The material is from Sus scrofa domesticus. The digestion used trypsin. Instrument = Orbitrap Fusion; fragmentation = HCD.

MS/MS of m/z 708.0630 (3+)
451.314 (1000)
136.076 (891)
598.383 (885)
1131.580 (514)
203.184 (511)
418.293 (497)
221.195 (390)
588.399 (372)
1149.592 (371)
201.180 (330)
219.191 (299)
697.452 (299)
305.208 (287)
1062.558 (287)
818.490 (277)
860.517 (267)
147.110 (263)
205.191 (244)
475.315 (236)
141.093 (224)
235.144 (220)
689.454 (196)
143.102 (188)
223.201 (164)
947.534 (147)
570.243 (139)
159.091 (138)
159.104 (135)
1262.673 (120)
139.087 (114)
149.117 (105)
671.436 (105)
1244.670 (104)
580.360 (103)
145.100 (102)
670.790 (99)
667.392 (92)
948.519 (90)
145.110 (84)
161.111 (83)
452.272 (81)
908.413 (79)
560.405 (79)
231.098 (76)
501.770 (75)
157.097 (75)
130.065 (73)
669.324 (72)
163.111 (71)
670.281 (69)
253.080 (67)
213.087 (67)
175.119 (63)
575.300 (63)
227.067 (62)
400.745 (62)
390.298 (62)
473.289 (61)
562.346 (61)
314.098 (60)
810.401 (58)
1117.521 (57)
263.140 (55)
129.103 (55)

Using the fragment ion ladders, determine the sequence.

The precursor has m/z 708.0630 and charge 3+, which gives a neutral mass of 2121.167 Da.

y series read C-terminus first; origin at water plus a proton (19.018):
y1 451.314: +432.296 = K(+304.21)
y2 598.383: +147.069 = F
y3 697.452: +99.069 = V
y4 860.517: +163.065 = Y
Spacing between the final y ion and MH+: 1261.66 = a gap, left open

The b series is read from the N-terminus and starts from a proton (1.007):
b1 418.293: +417.286 = L/I with the terminal +304.21
b2 475.315: +57.022 = G
b3 588.399: +113.084 = L/I
b4 689.454: +101.055 = T
b5 818.490: +129.036 = E
b6 947.534: +129.044 = E
b7 1062.558: +115.024 = D
b8 1149.592: +87.034 = S
b9 1262.673: +113.081 = L/I

Peptide match (itraq8)-LGLTEEDSIYVFK(itraq8); calc. mass 2121.182 Da. Caveat: nothing in these steps tells L from I.

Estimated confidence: 99%
Peak identities:
- 136.08: imm. Y
- 213.09: int(TE-H2O)
- 231.10: int(TE)
- 235.14: int(YV-CO)
- 263.14: int(YV)
- 390.30: a1
- 418.29: b1
- 451.31: y1
- 475.32: b2
- 560.41: a3
- 588.40: b3
- 598.38: y2
- 671.44: b4-H2O
- 689.45: b4
- 697.45: y3
- 818.49: b5
- 860.52: y4
- 947.53: b6
- 1062.56: b7
- 1131.58: b8-H2O
- 1149.59: b8
- 1244.67: b9-H2O
- 1262.67: b9